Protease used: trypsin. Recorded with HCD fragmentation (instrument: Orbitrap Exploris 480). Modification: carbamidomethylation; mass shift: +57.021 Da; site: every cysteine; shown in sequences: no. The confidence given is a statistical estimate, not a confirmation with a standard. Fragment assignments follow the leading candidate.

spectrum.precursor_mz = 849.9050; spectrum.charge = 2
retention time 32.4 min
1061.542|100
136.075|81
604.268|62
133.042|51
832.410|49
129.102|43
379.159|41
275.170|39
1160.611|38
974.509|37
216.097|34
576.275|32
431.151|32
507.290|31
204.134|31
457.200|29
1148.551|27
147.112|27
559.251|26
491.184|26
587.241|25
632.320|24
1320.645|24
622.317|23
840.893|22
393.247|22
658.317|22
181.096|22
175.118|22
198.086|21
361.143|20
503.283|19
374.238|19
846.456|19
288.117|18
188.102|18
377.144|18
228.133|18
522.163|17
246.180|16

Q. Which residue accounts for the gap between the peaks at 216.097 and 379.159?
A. That is a gap of 163.062, so it matches tyrosine (Y) (residue mass 163.063).

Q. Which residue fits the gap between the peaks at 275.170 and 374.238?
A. The separation is 99.068, consistent with valine (V) at residue mass 99.068.

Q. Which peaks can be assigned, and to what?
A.
y1-H2O 129.102
C(cam) immonium 133.042
Y immonium 136.075
y1 147.112
a2 188.102
b2-H2O 198.086
y2 204.134
b2 216.097
int(VAG) 228.133
y3 275.170
y4 374.238
b3 379.159
y5 503.283
b4-NH3 522.163
y6 632.320
precursor-H2O(2+) 840.893
y8 846.456
y10 974.509
y11 1061.542
y12 1160.611
y13 1320.645

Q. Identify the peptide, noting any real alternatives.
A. QSYCVSGATIEEVAGK (confidence 99%)

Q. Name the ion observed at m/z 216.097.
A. The peak at m/z 216.097 is b2: the first 2 residues (QS), charge 1+.

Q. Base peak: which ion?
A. It is y11 at m/z 1061.542: the last 11 residues (SGATIEEVAGK), charge 1+.

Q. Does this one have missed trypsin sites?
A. It has none.

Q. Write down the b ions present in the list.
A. b2 and b3.